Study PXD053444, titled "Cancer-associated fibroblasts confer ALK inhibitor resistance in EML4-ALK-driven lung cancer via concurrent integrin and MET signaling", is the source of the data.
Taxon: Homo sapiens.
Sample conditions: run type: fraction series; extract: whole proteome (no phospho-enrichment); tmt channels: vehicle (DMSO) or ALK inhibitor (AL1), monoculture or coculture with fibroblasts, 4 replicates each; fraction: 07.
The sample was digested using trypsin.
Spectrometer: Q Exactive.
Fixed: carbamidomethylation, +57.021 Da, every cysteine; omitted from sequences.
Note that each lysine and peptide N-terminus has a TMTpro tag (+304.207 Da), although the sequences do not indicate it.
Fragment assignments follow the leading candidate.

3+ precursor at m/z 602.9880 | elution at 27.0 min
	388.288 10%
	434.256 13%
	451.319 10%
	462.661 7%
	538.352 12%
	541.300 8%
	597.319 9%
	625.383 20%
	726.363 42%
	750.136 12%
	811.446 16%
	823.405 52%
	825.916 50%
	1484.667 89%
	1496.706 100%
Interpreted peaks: 451.319 -> y1, 538.352 -> y2, 625.383 -> y3, 811.446 -> y5, 541.300 -> y8++, 434.256 -> b1, 597.319 -> b2, 726.363 -> b3
Peptide matches: {"EYEGGRGESSK": 0.99}
Mods: only the fixed ones; Error: +0.9 ppm; Bonds covered: 7 of 10; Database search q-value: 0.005; Source protein: FACT complex subunit SSRP1 (SSRP1, Q08945); Measured neutral mass: 1805.942 Da; Order not fixed by the main ion series: G4-R6, G7-E8